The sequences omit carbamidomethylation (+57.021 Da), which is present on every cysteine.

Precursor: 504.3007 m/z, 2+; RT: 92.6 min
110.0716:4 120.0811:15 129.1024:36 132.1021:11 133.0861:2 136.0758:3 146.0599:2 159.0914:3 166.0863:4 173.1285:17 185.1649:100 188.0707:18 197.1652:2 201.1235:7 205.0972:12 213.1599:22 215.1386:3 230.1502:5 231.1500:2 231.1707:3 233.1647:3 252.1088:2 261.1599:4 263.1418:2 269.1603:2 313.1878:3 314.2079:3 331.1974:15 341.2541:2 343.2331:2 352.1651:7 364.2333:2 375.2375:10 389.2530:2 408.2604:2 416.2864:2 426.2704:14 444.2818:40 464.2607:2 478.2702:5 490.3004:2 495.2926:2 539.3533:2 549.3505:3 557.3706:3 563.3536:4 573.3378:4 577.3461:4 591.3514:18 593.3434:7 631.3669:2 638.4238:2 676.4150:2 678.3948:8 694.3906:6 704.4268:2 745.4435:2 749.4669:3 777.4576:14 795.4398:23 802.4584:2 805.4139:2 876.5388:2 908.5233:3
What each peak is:
205.0972,y(1) +W
352.1651,y(2) +F
593.3434,y(4) +KI
694.3906,y(5) +T
795.4398,y(6) +T
908.5233,y(7) +I
213.1599,b(2) +VI
314.2079,b(3) +T
638.4238,b(6)-18
185.1649,a(2)
495.2926,precursor-18^2+
313.1878,TTK-18 internal
331.1974,TTK internal
343.2331,TKI internal
389.2530,KIF internal
444.2818,ITTK internal
490.3004,TKIF internal
120.0811,imm. F
159.0914,imm. W
Peptide: VITTKIFW - 0.99
Modifications: none; Chemical formula: C51H78N10O11; Calculated mass: 1006.5852 Da; Precursor mass error: +1.7 ppm; Matched intensity: 52%; Bonds covered: 6 of 7; Precursor neutral mass: 1006.587 Da; Residues the ladder does not order: K5-I6

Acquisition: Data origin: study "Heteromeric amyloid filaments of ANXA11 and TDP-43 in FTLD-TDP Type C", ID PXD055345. The specimen is from Homo sapiens. Experimental condition: material: prefrontal cortex, sarkosyl-insoluble filament extract; clinical group: FTLD-TDP type C; extract: sarkosyl-insoluble, chymotrypsin digest; fraction: 3. The proteins were cleaved with chymotrypsin. Acquired on Q Exactive Plus with HCD.